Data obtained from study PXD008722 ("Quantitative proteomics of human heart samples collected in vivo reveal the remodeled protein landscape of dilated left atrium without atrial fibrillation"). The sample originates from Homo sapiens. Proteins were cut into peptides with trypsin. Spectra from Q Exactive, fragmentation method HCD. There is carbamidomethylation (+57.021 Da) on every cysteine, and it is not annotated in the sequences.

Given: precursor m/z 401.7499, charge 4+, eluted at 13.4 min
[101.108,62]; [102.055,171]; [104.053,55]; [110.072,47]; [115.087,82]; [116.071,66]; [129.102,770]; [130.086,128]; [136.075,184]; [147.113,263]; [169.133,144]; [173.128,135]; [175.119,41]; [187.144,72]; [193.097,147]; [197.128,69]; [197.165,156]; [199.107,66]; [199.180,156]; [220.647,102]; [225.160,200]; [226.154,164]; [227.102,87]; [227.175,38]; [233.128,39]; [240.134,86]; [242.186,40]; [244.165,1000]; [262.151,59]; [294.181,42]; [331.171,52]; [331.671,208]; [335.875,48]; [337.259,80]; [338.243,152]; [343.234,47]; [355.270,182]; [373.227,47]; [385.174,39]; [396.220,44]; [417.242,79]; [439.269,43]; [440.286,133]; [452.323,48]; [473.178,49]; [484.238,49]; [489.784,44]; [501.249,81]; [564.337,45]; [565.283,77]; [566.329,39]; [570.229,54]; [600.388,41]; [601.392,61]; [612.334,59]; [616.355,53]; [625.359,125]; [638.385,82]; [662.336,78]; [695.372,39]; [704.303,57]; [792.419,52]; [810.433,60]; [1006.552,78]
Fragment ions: 147.113 = y1 | 244.165 = y2 | 343.234 = y3 | 440.286 = y4 | 220.647 = y4^2 | 638.385 = y6 | 625.359 = y11^2 | 417.242 = y11^3 | 242.186 = b2 | 355.270 = b3 | 452.323 = b4 | 129.102 = y1-H2O | 130.086 = y1-NH3 | 226.154 = y2-H2O | 616.355 = y11-H2O^2 | 225.160 = b2-NH3 | 337.259 = b3-H2O | 338.243 = b3-NH3 | 169.133 = b3-H2O^2 | 564.337 = b5-NH3 | 101.108 = a1 | 197.128 = internal PV | 199.107 = internal PT | 199.180 = internal LI-CO | 227.102 = internal PE | 227.175 = internal LI | 294.181 = internal PVP | 484.238 = internal PEEK | 612.334 = internal PEEKK | 102.055 = imm E
Top hit: KLIPEEKKPTPVPK
Probability correct: 0.99
Formula: C75H130N18O20
Mass error: -0.2 ppm
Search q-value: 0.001
Species: Homo sapiens